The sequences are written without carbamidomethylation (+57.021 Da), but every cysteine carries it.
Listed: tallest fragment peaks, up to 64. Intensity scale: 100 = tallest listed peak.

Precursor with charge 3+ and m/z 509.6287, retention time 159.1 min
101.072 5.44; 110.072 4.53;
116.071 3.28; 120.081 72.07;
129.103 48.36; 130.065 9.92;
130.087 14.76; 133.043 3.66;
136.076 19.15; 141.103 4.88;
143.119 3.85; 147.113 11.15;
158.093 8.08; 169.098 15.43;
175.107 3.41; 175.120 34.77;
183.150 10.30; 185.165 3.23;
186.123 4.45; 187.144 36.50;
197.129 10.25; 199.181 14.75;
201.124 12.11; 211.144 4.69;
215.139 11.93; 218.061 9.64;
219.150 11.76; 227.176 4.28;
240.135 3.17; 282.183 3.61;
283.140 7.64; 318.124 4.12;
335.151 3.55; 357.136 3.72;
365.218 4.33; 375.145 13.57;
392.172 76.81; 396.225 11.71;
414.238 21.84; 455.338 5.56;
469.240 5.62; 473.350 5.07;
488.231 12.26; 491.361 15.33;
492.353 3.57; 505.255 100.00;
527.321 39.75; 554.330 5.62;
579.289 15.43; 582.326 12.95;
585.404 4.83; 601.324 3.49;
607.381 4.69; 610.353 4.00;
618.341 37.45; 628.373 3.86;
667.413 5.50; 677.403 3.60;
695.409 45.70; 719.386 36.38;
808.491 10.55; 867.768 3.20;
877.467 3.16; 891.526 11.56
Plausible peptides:
- DGKLLPAITILGCR	99%
Elemental formula: C67H119N19O19S
Intensity explained: 65%
Backbone bonds with an ion: 9 of 13
Measured neutral mass: 1525.864 Da
Stretches of unproven order: D1-L4, P6-A7
Fragment annotation: 505.255 = y(4) | 392.172 = y(3) | 695.409 = b(7) | 527.321 = b(5) | 618.341 = y(5) | 187.144 = IT-CO internal | 719.386 = y(6) | 175.120 = y(1) | 414.238 = b(4) | 169.098 = PA internal | 199.181 = LL-CO internal | 375.145 = y(3)-NH3 | 488.231 = y(4)-NH3 | 215.139 = IT internal | 396.225 = b(4)-H2O | 891.526 = b(9)-H2O | 808.491 = b(8) | 183.150 = LP-CO internal | 197.129 = IT-H2O internal | 218.061 = GC internal | 158.093 = y(1)-NH3 | 283.140 = b(3)-H2O | 667.413 = a(7) | 141.103 = PA-CO internal | 211.144 = LP internal | 186.123 = GK internal | 227.176 = LL internal | 318.124 = y(2)-NH3 | 133.043 = immonium C(cam) | 282.183 = LPA internal | 677.403 = b(7)-H2O | 335.151 = y(2)

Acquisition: The analysed material came from Homo sapiens. Sample details: material: primary fibroblasts; treatment: interleukin 1-beta; extract: cytoplasmic fraction; method: Q Exactive, data-dependent, label-free. Proteolytic enzyme: trypsin. Ions fragmented via HCD.